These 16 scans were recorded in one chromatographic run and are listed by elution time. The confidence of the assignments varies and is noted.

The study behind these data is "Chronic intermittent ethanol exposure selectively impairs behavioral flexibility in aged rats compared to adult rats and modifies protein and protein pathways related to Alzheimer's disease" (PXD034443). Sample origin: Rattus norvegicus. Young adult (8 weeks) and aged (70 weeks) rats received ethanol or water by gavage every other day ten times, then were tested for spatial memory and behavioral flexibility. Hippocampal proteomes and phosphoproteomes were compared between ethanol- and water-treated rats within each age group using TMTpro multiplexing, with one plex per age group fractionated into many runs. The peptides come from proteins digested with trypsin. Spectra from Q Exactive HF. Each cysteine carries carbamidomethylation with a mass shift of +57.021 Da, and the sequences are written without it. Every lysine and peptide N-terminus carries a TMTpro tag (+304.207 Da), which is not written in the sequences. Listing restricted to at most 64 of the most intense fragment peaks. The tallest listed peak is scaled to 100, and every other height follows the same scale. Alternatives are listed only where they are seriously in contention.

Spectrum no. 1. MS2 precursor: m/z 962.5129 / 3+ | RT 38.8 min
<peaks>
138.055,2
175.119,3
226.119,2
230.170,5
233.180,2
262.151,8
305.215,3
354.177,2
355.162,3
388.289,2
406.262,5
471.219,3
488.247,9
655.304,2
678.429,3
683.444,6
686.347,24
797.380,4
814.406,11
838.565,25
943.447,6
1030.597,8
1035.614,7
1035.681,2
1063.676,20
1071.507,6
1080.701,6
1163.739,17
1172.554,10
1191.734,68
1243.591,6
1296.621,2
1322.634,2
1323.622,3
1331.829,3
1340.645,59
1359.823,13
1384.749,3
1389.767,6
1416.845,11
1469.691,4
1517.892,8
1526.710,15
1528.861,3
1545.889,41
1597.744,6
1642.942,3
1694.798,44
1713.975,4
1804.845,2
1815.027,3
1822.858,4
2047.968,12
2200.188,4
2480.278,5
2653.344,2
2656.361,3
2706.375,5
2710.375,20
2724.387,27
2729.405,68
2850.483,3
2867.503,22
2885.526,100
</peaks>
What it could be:
1) TKPQQPAGEPATQEQPTPESR (near certain)
Molecular formula: C111[13C]14H203N31[15N]4O42 | Theoretical neutral mass: 2884.5176 Da | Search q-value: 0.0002 | Protein: Rabphilin-3A (Rph3a, P47709) | Position in protein: 172-192
Annotated peaks: {"precursor": 2885.526, "b5": 1191.734, "y12": 1340.645, "y16": 1694.798, "b9": 1545.889, "b2": 838.565, "y6": 686.347, "b4": 1063.676, "a5": 1163.739, "y14": 1526.710, "b7": 1359.823, "y19": 2047.968, "y7": 814.406, "b8": 1416.845, "y10": 1172.554, "y4": 488.247, "a9": 1517.892, "y2": 262.151, "y8": 943.447, "y15": 1597.744, "y11": 1243.591, "y9": 1071.507, "y20": 2480.278, "b1": 406.262, "y7-17": 797.380, "b11": 1713.975, "b15": 2200.188, "y13": 1469.691, "y17": 1822.858, "tag ion": 305.215, "y1": 175.119, "a7": 1331.829, "int EQP": 355.162, "b10": 1642.942, "y4-17": 471.219, "y12-17": 1323.622, "b12": 1815.027, "b9-17": 1528.861, "a4": 1035.681, "int PQQ": 354.177, "y12-18": 1322.634, "int PATQEQ": 655.304, "y17-18": 1804.845, "int PQ": 226.119}

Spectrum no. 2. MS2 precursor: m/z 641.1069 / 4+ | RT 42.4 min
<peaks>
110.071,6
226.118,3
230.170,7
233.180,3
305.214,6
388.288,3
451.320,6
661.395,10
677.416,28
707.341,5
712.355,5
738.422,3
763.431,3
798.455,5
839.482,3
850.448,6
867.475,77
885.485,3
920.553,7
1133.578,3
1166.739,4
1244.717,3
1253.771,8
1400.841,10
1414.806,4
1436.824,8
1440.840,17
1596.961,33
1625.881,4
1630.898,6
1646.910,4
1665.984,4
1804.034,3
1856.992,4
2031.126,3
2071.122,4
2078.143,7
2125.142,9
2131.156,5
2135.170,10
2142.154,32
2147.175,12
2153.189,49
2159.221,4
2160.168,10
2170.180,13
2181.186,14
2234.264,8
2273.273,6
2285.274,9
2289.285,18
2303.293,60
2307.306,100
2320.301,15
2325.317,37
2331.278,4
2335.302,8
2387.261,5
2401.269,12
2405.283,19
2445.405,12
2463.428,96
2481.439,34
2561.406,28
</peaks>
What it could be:
1) AERHS(ph)PVFSGKPEK (near certain)
Molecular formula: C93[13C]21H185N24[15N]6O33P | Theoretical neutral mass: 2560.3985 Da | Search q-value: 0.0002
Annotated peaks: {"b5-98": 867.475, "y9": 1596.961, "precursor": 2561.406, "y3": 677.416, "y7": 1400.841, "b3": 661.395, "y6": 1253.771, "int PVFSGK": 920.553, "immonium H": 110.071, "y1": 451.320, "tag ion": 305.214, "b4": 798.455, "y5": 1166.739, "y10-98": 1665.984}

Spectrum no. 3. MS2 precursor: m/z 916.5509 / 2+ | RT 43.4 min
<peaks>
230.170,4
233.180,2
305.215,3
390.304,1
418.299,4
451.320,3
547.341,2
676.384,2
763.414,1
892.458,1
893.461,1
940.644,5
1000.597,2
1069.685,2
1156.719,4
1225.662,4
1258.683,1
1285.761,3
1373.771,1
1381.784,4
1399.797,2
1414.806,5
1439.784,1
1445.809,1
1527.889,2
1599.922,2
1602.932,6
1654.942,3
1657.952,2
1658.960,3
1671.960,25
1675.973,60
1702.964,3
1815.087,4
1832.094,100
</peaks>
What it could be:
1) LEESEGKK (very likely)
Molecular formula: C62[13C]21H141N13[15N]6O25 | Theoretical neutral mass: 1831.0873 Da | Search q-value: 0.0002 | Protein: Protein piccolo (Pclo, Q9JKS6) | Position in protein: 1143-1150
Annotated peaks: {"precursor": 1832.094, "y3": 940.644, "y7": 1414.806, "y5": 1156.719, "b7": 1381.784, "b1": 418.299, "y6": 1285.761, "y1": 451.320, "tag ion": 305.215, "b3": 676.384, "b2": 547.341, "y4": 1069.685, "b5+i": 893.461, "b5": 892.458, "b4": 763.414, "a1": 390.304}

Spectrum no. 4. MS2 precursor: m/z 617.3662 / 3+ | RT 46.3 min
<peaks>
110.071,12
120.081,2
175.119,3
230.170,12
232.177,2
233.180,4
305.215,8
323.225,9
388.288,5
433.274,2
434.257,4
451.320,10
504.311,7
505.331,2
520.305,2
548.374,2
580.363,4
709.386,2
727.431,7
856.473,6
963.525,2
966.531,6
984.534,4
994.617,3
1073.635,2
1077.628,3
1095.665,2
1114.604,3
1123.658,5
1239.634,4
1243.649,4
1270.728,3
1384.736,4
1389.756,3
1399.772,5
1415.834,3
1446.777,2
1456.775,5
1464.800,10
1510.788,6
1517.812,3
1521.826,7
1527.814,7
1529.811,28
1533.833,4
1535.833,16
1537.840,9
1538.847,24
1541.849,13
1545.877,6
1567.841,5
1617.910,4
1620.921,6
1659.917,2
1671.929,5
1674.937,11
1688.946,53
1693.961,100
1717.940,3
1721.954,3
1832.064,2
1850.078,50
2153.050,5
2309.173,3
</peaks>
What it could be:
1) EKQEFEK (very likely)
Molecular formula: C65[13C]21H139N13[15N]6O24 | Theoretical neutral mass: 1849.0767 Da | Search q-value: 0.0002 | Protein: UTP6 small subunit processome component (Utp6, F1M805) | Position in protein: 196-202
Annotated peaks: {"precursor": 1850.078, "y1": 451.320, "tag ion": 305.215, "y3": 727.431, "y4": 856.473, "b4": 1123.658, "b6": 1399.772, "b1": 434.257, "y2": 580.363, "y5": 984.534, "b5": 1270.728, "b3": 994.617, "a4": 1095.665, "immonium F": 120.081}

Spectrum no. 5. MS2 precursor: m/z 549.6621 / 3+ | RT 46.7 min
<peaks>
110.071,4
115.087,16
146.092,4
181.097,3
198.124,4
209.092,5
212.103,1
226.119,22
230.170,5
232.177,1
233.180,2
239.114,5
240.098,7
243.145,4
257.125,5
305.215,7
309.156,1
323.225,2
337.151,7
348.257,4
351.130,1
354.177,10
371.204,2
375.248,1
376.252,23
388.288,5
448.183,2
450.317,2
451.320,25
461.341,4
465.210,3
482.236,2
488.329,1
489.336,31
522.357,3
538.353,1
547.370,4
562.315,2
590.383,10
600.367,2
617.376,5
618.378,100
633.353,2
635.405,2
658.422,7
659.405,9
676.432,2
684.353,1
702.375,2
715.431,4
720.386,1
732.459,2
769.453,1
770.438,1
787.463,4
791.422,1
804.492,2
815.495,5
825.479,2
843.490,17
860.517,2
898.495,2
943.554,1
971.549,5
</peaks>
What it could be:
1) AIEPQQQPK (near certain)
Molecular formula: C61[13C]14H125N15[15N]4O21 | Theoretical neutral mass: 1645.9649 Da | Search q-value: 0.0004
Annotated peaks: {"b3": 618.378, "b2": 489.336, "y1": 451.320, "b1": 376.252, "int PQ": 226.119, "b5": 843.490, "a3": 590.383, "int PQQ": 354.177, "y3-17": 659.405, "tag ion": 305.215, "y3-18": 658.422, "int QQ": 257.125, "b6": 971.549, "a5": 815.495, "b4": 715.431, "y4-17": 787.463, "int PQ-28": 198.124, "a2": 461.341, "a1": 348.257, "b3-18": 600.367, "int PQQQ": 482.236, "y4": 804.492, "y3": 676.432, "b5-18": 825.479, "a6": 943.554}

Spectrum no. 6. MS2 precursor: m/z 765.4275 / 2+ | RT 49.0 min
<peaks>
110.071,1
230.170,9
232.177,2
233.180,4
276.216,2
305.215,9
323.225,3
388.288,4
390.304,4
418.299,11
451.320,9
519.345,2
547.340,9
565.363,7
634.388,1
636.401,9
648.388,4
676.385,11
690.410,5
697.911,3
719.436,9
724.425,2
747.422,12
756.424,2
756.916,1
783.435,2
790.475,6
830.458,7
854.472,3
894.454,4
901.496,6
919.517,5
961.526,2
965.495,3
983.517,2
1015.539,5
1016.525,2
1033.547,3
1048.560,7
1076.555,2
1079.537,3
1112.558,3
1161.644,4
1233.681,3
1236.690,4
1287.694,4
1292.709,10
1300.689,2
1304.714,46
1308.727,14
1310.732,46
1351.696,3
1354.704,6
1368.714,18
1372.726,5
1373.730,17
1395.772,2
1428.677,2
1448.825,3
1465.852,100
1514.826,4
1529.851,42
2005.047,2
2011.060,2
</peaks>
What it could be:
1) LEEAM(ox)ANK (near certain)
Molecular formula: C53[13C]14H114N12[15N]4O21S | Theoretical neutral mass: 1528.8416 Da | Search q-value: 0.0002 | Protein: Glutathione S-transferase omega-1 (Gsto1, Q9Z339) | Position in protein: 153-160
Annotated peaks: {"precursor": 1529.851, "b4": 747.422, "b3": 676.385, "b1": 418.299, "y1": 451.320, "b2": 547.340, "y3": 636.401, "y4-64": 719.436, "tag ion": 305.215, "y7-64": 1048.560, "y2": 565.363, "b5-64": 830.458, "y5-64": 790.475, "b6-64": 901.496, "b7-64": 1015.539, "y6-64": 919.517, "a1": 390.304, "a3": 648.388, "b5": 894.454, "y7": 1112.558, "b7": 1079.537, "y5": 854.472, "b6": 965.495, "precursor-18^2": 756.424, "a2": 519.345, "y4": 783.435, "y6": 983.517, "precursor-17^2": 756.916}

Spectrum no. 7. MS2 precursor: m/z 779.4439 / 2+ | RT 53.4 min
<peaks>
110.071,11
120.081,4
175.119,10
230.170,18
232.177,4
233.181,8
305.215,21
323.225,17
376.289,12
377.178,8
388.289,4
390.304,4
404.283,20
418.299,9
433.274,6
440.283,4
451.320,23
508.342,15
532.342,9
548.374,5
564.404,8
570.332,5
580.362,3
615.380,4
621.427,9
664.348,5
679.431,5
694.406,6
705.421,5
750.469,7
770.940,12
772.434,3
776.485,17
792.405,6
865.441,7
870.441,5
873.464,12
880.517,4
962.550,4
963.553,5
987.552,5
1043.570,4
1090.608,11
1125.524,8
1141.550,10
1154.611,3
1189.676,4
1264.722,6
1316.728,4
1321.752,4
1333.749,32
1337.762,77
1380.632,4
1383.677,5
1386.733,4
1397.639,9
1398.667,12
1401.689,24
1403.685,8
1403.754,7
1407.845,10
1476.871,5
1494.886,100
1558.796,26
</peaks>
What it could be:
1) VQM(ox)EELGK (near certain)
Molecular formula: C55[13C]14H118N12[15N]4O21S | Theoretical neutral mass: 1556.8729 Da | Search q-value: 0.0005 | Protein: Plectin (Plec, P30427) | Position in protein: 2375-2382
Annotated peaks: {"y1": 451.320, "tag ion": 305.215, "b1": 404.283, "y2": 508.342, "b5-64": 873.464, "a1": 376.289, "y7-64": 1090.608, "y3": 621.427, "b2": 532.342, "y4": 750.469, "b7-64": 1043.570, "y6-64": 962.550, "b3-64": 615.380, "y7": 1154.611}

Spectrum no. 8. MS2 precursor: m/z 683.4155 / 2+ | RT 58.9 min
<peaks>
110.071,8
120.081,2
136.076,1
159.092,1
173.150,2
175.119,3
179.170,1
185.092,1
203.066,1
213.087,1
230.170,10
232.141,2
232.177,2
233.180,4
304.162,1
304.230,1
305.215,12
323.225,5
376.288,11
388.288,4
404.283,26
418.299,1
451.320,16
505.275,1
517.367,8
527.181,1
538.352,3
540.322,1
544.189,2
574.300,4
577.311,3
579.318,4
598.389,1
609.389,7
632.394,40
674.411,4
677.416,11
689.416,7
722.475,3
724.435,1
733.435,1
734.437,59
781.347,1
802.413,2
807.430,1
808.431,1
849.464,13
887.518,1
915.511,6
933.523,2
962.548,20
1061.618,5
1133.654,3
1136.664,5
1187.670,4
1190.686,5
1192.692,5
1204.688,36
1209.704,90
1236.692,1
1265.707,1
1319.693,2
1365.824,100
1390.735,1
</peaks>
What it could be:
1) VLDGPEK (near certain)
Molecular formula: C49[13C]14H106N10[15N]4O18 | Theoretical neutral mass: 1364.8161 Da | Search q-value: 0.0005 | Protein: Nuclear pore membrane glycoprotein 210 (Nup210, P11654) | Position in protein: 1322-1328
Annotated peaks: {"precursor": 1365.824, "y4": 734.437, "b3": 632.394, "b1": 404.283, "y6": 962.548, "y1": 451.320, "y5": 849.464, "tag ion": 305.215, "y3": 677.416, "a1": 376.288, "b2": 517.367, "b4": 689.416, "b6": 915.511, "precursor-18^2": 674.411, "a6": 887.518}

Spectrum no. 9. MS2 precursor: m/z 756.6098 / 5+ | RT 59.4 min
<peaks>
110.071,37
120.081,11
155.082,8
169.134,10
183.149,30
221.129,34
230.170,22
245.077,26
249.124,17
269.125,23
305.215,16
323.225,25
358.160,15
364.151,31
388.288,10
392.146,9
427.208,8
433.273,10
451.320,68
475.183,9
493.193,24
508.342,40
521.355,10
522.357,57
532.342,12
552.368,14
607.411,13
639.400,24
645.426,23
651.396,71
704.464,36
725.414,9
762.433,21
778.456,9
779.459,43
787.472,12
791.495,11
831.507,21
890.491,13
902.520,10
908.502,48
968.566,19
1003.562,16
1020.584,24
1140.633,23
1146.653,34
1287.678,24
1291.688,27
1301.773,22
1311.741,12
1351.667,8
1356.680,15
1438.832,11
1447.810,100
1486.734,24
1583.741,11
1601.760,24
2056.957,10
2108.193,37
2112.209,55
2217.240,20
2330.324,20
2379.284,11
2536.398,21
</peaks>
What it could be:
1) SKDKEDLVCSAALHS(ph)PQESPVGK (likely)
Annotated peaks: {"y1": 451.320, "y2": 508.342, "immonium H": 110.071, "y4": 704.464, "b15-98": 2536.398, "b13": 2330.324, "b12": 2217.240, "tag ion": 305.215, "y3": 607.411, "y5": 791.495, "y6-18": 902.520}

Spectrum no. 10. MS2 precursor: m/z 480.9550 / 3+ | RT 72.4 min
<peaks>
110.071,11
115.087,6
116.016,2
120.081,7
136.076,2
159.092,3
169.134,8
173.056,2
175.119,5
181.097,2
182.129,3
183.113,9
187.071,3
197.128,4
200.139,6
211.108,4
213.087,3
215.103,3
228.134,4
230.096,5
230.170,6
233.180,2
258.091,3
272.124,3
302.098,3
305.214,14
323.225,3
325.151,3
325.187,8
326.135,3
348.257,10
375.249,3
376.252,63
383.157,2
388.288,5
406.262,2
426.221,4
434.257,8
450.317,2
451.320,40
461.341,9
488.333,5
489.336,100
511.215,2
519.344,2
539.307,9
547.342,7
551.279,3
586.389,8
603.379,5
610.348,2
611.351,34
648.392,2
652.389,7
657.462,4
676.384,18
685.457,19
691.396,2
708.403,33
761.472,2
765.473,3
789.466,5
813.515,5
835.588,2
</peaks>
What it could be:
1) ELEIILNHR (very likely)
Molecular formula: C58[13C]7H110N16[15N]2O18 | Theoretical neutral mass: 1439.8421 Da | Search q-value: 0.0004 | Protein: Transient receptor potential cation channel subfamily C member 5 (Trpc5, Q8VD38) | Position in protein: 264-272
Annotated peaks: {"b3": 676.384, "tag ion": 305.214, "immonium H": 110.071, "y4": 539.307, "b1": 434.257, "b2": 547.342, "y5": 652.389, "b4": 789.466, "y1": 175.119, "y3": 426.221, "y6": 765.473, "a1": 406.262, "a2": 519.344, "a3": 648.392, "a4": 761.472}

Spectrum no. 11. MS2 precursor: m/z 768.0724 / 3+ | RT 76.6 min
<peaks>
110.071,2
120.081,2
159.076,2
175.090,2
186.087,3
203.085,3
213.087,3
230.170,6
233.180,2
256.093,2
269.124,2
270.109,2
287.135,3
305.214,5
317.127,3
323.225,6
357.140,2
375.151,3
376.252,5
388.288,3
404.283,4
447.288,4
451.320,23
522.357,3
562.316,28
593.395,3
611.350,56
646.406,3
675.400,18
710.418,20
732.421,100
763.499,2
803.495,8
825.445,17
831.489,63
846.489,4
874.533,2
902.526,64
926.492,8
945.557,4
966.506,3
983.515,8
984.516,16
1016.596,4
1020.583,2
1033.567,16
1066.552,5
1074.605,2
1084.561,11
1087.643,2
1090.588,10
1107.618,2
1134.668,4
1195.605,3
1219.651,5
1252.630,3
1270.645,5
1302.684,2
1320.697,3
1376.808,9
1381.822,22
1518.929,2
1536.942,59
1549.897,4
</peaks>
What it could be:
1) AADIGVAMGQTGTDVCK (near certain)
Molecular formula: C84[13C]14H166N22[15N]4O32S2 | Theoretical neutral mass: 2301.1954 Da | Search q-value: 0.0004 | Protein: Calcium-transporting ATPase type 2C member 1 (Atp2c1, Q64566) | Position in protein: 654-670
Annotated peaks: {"b5": 732.421, "b7": 902.526, "b6": 831.489, "y2": 611.350, "b3": 562.316, "y1": 451.320, "y3": 710.418, "b4": 675.400, "y4": 825.445, "b8": 1033.567, "y7": 1084.561, "b9": 1090.588, "a6": 803.495, "y5": 926.492, "y6": 983.515, "tag ion": 305.214, "b1": 376.252, "y7-18": 1066.552, "b2": 447.288, "int GQ": 186.087, "int GQT": 287.135, "int TGTD": 375.151, "int MGQ": 317.127, "int AM": 203.085, "y8-17": 1195.605, "int AM-28": 175.090, "int GQT-18": 269.124, "a7": 874.533, "int TG": 159.076}

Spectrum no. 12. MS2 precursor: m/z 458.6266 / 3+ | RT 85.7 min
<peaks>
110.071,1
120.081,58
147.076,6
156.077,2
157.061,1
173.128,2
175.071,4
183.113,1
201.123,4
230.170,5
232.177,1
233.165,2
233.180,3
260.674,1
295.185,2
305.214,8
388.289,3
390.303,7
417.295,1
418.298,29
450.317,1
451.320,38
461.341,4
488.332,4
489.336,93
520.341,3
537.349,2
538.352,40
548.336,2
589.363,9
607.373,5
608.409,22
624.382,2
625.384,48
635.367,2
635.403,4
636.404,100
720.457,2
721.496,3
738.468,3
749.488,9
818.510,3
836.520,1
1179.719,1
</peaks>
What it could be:
1) LAFLSSK (near certain)
Molecular formula: C52[13C]14H110N10[15N]4O16 | Theoretical neutral mass: 1372.8575 Da | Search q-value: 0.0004 | Protein: Opposite strand transcription unit to Stag3 (Castor2, A6J0K8) | Position in protein: 30-36
Annotated peaks: {"b3": 636.404, "b2": 489.336, "immonium F": 120.081, "y3": 625.384, "y2": 538.352, "y1": 451.320, "b1": 418.298, "a3": 608.409, "b4": 749.488, "tag ion": 305.214, "a1": 390.303, "int SS-28": 147.076, "y3-18": 607.373, "a2": 461.341, "int LS": 201.123, "int SS": 175.071, "y4": 738.468, "b5-18": 818.510, "y2-18": 520.341, "a4": 721.496, "int LS-28": 173.128, "y4-18": 720.457, "int SS-18": 157.061, "int LS-18": 183.113, "y2-18^2": 260.674, "b5": 836.520}

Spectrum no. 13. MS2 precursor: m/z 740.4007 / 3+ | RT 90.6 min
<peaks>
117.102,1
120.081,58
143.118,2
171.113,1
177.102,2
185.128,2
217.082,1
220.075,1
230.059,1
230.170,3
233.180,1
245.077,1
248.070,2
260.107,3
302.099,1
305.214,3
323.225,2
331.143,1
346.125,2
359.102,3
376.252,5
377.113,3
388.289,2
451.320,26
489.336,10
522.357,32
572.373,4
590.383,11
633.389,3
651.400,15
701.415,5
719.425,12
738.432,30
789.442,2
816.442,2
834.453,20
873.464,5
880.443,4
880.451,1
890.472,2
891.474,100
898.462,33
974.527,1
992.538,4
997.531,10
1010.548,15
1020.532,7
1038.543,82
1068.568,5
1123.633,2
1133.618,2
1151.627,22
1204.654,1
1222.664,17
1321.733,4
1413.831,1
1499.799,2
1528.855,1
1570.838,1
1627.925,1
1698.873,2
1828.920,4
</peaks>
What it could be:
1) ALTEDGFLAVCSEAK (near certain)
Molecular formula: C85[13C]14H161N19[15N]4O31S | Theoretical neutral mass: 2218.1801 Da | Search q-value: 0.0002 | Protein: Asparagine synthetase [glutamine-hydrolyzing] (Asns, P49088) | Position in protein: 148-162
Annotated peaks: {"b6": 891.474, "b7": 1038.543, "immonium F": 120.081, "y5": 898.462, "y2": 522.357, "y4": 738.432, "y1": 451.320, "b8": 1151.627, "b5": 834.453, "b9": 1222.664, "y3": 651.400, "a7": 1010.548, "b4": 719.425, "b3": 590.383, "b2": 489.336, "y6": 997.531, "b7-18": 1020.532, "y7": 1068.568, "b6-18": 873.464, "b1": 376.252, "b4-18": 701.415, "b10": 1321.733, "b3-18": 572.373, "tag ion": 305.214, "int CSE-18": 359.102, "int CSE": 377.113, "int VC": 260.107, "y3-18": 633.389, "b5-18": 816.442, "int CS": 248.070, "int AV-28": 143.118, "int LA": 185.128, "a8": 1123.633, "b8-18": 1133.618, "int TED": 346.125, "int CS-28": 220.075, "int CS-18": 230.059, "b9-18": 1204.654, "y5-18": 880.451, "int EDG": 302.099, "int AV": 171.113, "int SE": 217.082, "int ED": 245.077, "int AVC": 331.143}

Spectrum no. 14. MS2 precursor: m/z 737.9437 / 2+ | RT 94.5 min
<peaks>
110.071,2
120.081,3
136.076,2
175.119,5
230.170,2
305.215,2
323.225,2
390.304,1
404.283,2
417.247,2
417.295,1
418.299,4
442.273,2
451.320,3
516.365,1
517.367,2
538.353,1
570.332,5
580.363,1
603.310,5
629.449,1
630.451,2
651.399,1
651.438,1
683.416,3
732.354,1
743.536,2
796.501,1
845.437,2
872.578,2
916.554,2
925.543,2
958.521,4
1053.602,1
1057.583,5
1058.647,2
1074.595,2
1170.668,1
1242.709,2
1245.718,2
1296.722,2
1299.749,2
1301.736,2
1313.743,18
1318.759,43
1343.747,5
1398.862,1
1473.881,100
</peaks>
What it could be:
1) LVILEGELER (very likely)
Molecular formula: C60[13C]7H116N14[15N]2O20 | Theoretical neutral mass: 1473.8727 Da | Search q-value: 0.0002
Annotated peaks: {"y9": 1057.583, "y1": 175.119, "y5": 603.310, "b1": 418.299, "y8": 958.521, "b2": 517.367, "b3": 630.451, "tag ion": 305.215, "y7": 845.437, "b7": 1058.647, "y3": 417.247, "b5": 872.578, "b4": 743.536, "y6": 732.354, "a1": 390.304}

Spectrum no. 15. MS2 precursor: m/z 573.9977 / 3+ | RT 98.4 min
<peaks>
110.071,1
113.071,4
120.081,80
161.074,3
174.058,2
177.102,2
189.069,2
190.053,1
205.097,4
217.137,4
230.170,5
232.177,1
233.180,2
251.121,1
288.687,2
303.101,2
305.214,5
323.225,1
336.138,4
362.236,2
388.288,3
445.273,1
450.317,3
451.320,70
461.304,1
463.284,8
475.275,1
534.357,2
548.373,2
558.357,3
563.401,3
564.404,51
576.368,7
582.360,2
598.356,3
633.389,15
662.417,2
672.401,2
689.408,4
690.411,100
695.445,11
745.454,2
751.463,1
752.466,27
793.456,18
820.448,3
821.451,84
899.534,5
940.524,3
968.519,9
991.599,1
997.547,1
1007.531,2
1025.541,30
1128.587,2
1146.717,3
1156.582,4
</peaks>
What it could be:
1) GTLGGMFGMLK (near certain)
Molecular formula: C65[13C]14H132N14[15N]4O19S2 | Theoretical neutral mass: 1718.9709 Da | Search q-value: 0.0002 | Protein: Signal recognition particle receptor subunit alpha (Srpra, Q3KRC3) | Position in protein: 313-323
Annotated peaks: {"b5": 690.411, "b6": 821.451, "immonium F": 120.081, "y1": 451.320, "y2": 564.404, "b8": 1025.541, "y4": 752.466, "a6": 793.456, "b4": 633.389, "y3": 695.445, "b7": 968.519, "b2": 463.284, "b3": 576.368, "y5": 899.534, "tag ion": 305.214, "int FG": 205.097, "b9": 1156.582, "int GMF": 336.138, "a7": 940.524, "int GM-28": 161.074, "b3-18": 558.357, "a5": 662.417, "b1": 362.236, "a3": 548.373, "int GM": 189.069, "int FG-28": 177.102, "b8-18": 1007.531, "a9": 1128.587, "b5-18": 672.401, "b2-18": 445.273, "a8": 997.547}

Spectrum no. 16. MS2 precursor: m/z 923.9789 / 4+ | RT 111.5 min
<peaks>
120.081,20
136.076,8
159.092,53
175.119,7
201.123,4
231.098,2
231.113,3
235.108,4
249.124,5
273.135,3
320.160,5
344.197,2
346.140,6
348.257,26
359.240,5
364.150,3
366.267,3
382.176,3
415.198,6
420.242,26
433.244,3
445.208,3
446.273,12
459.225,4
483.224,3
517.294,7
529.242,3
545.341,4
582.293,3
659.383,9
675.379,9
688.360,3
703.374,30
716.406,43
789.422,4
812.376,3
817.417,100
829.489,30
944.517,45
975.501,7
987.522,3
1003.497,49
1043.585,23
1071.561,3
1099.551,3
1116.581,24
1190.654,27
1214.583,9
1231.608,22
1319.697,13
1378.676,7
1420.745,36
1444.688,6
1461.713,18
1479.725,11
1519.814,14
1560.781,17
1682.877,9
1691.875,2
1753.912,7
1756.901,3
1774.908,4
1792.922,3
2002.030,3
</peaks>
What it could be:
1) DPWNWLDFTVITFAYVTEFVDLGNVSALR (near certain)
Molecular formula: C169[13C]7H255N37[15N]2O48 | Theoretical neutral mass: 3691.8887 Da | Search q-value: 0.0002
Annotated peaks: {"b4": 817.417, "immonium W": 159.092, "b5": 1003.497, "y9": 944.517, "y7": 716.406, "y13": 1420.745, "y8": 829.489, "b3": 703.374, "y11": 1190.654, "b1": 420.242, "b6": 1116.581, "y10": 1043.585, "b7": 1231.608, "immonium F": 120.081, "b9-18": 1461.713, "b10-18": 1560.781, "y14": 1519.814, "y12": 1319.697, "y4": 446.273, "b9": 1479.725, "a3": 675.379, "b7-17": 1214.583, "y6": 659.383, "y15": 1682.877, "immonium Y": 136.076, "a5": 975.501, "y1": 175.119, "b2": 517.294, "y16": 1753.912, "b8": 1378.676, "int DFT-18": 346.140, "int WLD": 415.198, "y3": 359.240, "int TFA": 320.160, "int FT": 249.124, "a4": 789.422, "int TV": 201.123, "int AY": 235.108, "y5": 545.341, "b12-18": 1774.908, "int NWLD": 529.242, "int FAY": 382.176, "int FT-18": 231.113, "int TFAY": 483.224, "b12": 1792.922, "int ITFA": 433.244, "int DFT": 364.150, "y18": 2002.030, "int PWNWLD": 812.376, "b6-17": 1099.551, "b11": 1691.875, "int TE": 231.098}